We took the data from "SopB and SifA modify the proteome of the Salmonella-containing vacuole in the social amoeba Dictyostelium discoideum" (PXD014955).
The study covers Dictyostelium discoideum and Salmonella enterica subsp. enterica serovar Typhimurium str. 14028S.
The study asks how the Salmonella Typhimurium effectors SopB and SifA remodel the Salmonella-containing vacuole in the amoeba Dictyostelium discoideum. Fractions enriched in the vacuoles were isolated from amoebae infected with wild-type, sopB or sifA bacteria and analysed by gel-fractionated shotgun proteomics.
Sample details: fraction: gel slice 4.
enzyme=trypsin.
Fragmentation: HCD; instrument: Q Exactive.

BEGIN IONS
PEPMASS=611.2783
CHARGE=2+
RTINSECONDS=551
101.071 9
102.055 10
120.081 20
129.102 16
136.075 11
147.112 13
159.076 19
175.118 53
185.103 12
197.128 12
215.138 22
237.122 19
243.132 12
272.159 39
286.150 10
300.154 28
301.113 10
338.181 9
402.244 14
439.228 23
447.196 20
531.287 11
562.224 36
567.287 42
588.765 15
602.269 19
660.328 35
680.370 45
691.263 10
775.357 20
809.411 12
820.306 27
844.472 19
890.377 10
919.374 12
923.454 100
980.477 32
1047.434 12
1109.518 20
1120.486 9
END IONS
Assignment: [Formyl]-RFDDEEVQR
Confidence: moderate
Neutral mass: 1220.542 Da
Identified fragments: 101.07: imm(Q), 102.06: imm(E), 120.08: imm(F), 175.12: y1, 185.10: b1, 286.15: y2-NH3, 402.24: y3, 447.20: b3, 531.29: y4, 562.22: b4, 602.27: p-H2O^2, 660.33: y5, 691.26: b5, 775.36: y6, 820.31: b6, 890.38: y7, 919.37: b7, 1047.43: b8